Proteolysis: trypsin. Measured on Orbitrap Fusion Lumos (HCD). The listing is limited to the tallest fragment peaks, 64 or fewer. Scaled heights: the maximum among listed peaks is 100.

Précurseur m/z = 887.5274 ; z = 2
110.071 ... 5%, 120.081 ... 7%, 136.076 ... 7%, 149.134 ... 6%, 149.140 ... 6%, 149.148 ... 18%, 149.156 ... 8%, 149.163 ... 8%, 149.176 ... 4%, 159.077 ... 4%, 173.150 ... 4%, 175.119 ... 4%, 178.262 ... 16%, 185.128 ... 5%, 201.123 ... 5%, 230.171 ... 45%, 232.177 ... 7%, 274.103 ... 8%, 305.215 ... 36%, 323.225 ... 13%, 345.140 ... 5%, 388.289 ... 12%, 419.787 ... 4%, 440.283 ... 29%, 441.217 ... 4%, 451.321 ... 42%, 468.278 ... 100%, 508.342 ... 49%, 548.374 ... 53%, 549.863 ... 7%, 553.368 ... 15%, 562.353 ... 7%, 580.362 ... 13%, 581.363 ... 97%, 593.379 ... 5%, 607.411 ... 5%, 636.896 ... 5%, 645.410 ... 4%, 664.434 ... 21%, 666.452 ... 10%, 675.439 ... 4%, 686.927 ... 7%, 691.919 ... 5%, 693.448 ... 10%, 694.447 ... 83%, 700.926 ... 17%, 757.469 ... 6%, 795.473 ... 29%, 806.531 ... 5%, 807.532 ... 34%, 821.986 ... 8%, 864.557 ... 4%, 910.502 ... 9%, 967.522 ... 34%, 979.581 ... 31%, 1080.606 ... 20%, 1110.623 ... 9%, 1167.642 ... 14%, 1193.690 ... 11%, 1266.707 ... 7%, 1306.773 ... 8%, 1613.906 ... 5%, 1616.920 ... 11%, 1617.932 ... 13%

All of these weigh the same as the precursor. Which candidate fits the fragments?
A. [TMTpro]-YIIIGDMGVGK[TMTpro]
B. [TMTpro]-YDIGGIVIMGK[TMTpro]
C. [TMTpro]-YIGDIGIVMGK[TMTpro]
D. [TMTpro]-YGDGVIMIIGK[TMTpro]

A, which is [TMTpro]-YIIIGDMGVGK[TMTpro].

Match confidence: 0.99
Assignments: 451.321 [y1], 508.342 [y2], 607.411 [y3], 664.434 [y4], 795.473 [y5], 910.502 [y6], 967.522 [y7], 1080.606 [y8], 1193.690 [y9], 1306.773 [y10], 468.278 [b1], 581.363 [b2], 694.447 [b3], 807.532 [b4], 864.557 [b5], 979.581 [b6], 1110.623 [b7], 1167.642 [b8], 1266.707 [b9], 440.283 [a1], 553.368 [a2], 666.452 [a3], 136.076 [imm. Y], 305.215 [tag ion]